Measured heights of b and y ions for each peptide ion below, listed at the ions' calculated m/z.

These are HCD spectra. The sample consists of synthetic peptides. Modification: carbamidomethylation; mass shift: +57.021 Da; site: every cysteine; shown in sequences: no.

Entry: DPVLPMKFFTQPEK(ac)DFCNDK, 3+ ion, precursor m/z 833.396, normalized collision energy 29
147.113 40 y1
213.087 220 b2
262.140 30 y2
312.155 999 b3
376.183 50 y3
425.239 350 b4
536.213 100 y4
597.758 539 y9²⁺
683.282 190 y5
798.309 150 y6
923.427 60 y14²⁺
928.496 40 b8
968.414 140 y7
1037.474 440 y16²⁺
1075.564 40 b9
1094.016 120 y17²⁺
1097.457 60 y8
1143.550 10 y18²⁺
1176.612 40 b10
1194.510 679 y9
1304.671 40 b11
1322.568 30 y10
1423.616 50 y11
1570.684 30 y12
1717.753 30 y13

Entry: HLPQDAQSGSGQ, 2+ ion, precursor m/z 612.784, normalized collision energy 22
147.076 460 y1
204.098 529 y2
251.150 260 b2
291.130 130 y3
348.151 320 y4
435.183 639 y5
539.749 130 b11²⁺
563.242 210 y6
591.289 230 b5
662.326 250 b6
749.306 160 y8
790.384 999 b7
877.416 400 b8
934.438 250 b9
1021.470 689 b10
1078.491 480 b11

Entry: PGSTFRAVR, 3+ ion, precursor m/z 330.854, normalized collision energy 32
155.081 40 b2
175.119 370 y1
242.114 10 b3
251.166 10 y4²⁺
274.187 50 y2
324.701 40 y5²⁺
345.224 210 y3
375.224 50 y6²⁺
418.741 120 y7²⁺
447.251 999 y8²⁺